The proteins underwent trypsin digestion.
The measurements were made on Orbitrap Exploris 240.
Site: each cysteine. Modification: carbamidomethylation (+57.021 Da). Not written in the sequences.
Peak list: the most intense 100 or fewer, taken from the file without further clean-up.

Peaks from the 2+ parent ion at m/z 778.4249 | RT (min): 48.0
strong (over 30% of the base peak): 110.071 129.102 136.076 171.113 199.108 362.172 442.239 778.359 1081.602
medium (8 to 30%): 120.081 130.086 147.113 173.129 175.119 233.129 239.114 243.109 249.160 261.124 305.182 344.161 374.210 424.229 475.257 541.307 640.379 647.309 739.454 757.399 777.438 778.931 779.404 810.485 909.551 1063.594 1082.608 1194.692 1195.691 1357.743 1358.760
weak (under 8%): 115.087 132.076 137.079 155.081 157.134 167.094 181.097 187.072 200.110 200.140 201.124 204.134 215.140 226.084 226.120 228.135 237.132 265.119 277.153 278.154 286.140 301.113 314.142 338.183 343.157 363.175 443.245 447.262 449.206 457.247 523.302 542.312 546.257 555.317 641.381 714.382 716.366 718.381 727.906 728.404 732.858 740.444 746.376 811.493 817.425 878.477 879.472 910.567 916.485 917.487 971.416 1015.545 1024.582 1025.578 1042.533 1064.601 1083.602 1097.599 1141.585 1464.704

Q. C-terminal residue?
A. Lysine (K).

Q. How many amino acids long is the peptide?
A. Number of residues: 15.

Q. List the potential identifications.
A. TPYLGDVAVVVHTGK, 99%

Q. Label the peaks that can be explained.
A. 147.11 y1+ | 204.13 y2+ | 305.18 y3+ | 442.24 y4+ | 541.31 y5+ | 640.38 y6+ | 739.45 y7+ | 810.49 y8+ | 909.55 y9+ | 1024.58 y10+ | 1081.60 y11+ | 1194.69 y12+ | 1357.74 y13+ | 727.91 y14++ | 199.11 b2+ | 362.17 b3+ | 475.26 b4+ | 647.31 b6+ | 746.38 b7+ | 916.49 b9+ | 1015.55 b10+ | 129.10 y1-H2O+ | 130.09 y1-NH3+ | 424.23 y4-H2O+ | 523.30 y5-H2O+ | 1063.59 y11-H2O+ | 181.10 b2-H2O+ | 344.16 b3-H2O+ | 457.25 b4-H2O+ | 171.11 a2+ | 447.26 a4+ | 718.38 a7+ | 233.13 internal-PY-CO | 239.11 internal-HT | 249.16 internal-YL-CO | 261.12 internal-PY | 277.15 internal-YL | 286.14 internal-LGD | 338.18 internal-VHT | 374.21 internal-PYL | 449.21 internal-YLGD | 546.26 internal-PYLGD | 110.07 immonium H | 136.08 immonium Y | 137.08 immonium Y M+1 | 200.11 b2+ M+1 | 363.18 b3+ M+1 | 443.25 y4+ M+1 | 542.31 y5+ M+1 | 641.38 y6+ M+1 | 728.40 y14++ M+1 | 811.49 y8+ M+1 | 917.49 b9+ M+1 | 1025.58 y10+ M+1 | 1064.60 y11-H2O+ M+1 | 1082.61 y11+ M+1 | 1195.69 y12+ M+1

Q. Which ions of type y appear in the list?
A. y1, y2, y3, y4, y5, y6, y7, y8, y9, y10, y11, y12, y13 and y14.

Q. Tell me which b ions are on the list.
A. b2, b3, b4, b6, b7, b9 and b10.

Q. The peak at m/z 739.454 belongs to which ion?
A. At m/z 739.454 the ion is y7+, which denotes the last 7 residues (VVVHTGK), charge 1+.